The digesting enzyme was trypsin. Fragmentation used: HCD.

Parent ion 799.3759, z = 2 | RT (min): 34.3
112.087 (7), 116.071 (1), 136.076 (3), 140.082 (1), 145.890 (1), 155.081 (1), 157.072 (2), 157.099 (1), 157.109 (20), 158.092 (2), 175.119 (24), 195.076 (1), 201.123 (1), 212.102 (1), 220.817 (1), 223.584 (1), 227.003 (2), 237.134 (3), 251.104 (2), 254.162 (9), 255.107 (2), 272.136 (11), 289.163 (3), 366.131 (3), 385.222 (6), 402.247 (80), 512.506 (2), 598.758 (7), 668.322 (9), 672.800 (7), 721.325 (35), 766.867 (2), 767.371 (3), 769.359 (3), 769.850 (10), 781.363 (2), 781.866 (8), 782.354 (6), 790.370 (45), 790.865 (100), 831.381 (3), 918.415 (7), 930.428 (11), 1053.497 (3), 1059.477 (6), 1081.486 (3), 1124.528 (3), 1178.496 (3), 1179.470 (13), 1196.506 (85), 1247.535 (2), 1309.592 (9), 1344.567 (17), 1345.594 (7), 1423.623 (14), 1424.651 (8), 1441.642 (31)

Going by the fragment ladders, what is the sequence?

For the precursor at m/z 799.3759 in charge state 2+, the neutral mass is 1596.737 Da.

y series, C-terminal end first, starting from the mass of water plus a proton (19.018):
y1 175.119: +156.101 = R
y2 289.163: +114.044 = N
y3 402.247: +113.084 = L/I
y ion 767.371: +365.124 = a gap that this step does not resolve
y ion 930.428: +163.057 = Y
y ion 1059.477: +129.049 = E
y ion 1247.535: +188.058 = a gap that may be G + M (this step gives no order)
y ion 1441.642: +194.107 = a gap consistent with P + P
Taking the last y ion from MH+ leaves 156.10 = R

In the b series, reading runs from the N-terminus and begins at a proton (1.007):
b2 254.162: +253.155 = a gap that may be P + R (this step gives no order)
b ion 668.322: +414.160 = a gap that this step does not resolve
b ion 831.381: +163.059 = Y
b ion 918.415: +87.034 = S
b ion 1081.486: +163.071 = Y
b ion 1196.506: +115.020 = D
b ion 1309.592: +113.086 = L/I
b ion 1423.623: +114.031 = N
Last b ion to whole peptide (MH+, less water): 156.11 = R

b 254.162 plus y 1441.642 differs from the neutral mass plus two protons by 97.05 = P
b 254.162 plus y 1247.535 differs from the neutral mass plus two protons by 97.05 = P

What the steps support is RPP[188.058 Da]EYSYDLNR; they leave the rest open. Leu and Ile weigh the same, so both are written L.

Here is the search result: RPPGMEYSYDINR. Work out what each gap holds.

188.058 = GM (calculated 188.062)
Total: 1596.735 Da calculated, 1596.737 Da from the precursor.

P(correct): 99%
Annotated peaks:
175.119	y1
289.163	y2
402.247	y3
767.371	y6
930.428	y7
1059.477	y8
1247.535	y10
672.800	y11++
1441.642	y12
721.325	y12++
254.162	b2
668.322	b6
831.381	b7
918.415	b8
1081.486	b9
1196.506	b10
598.758	b10++
1309.592	b11
1423.623	b12
157.109	y1-H2O
158.092	y1-NH3
272.136	y2-NH3
385.222	y3-NH3
237.134	b2-NH3
1178.496	b10-H2O
1179.470	b10-NH3
790.370	precursor-H2O++
790.865	precursor-NH3++
155.081	PG internal
251.104	YS internal
366.131	SYD internal
112.087	Imm-R-NH3
136.076	Imm-Y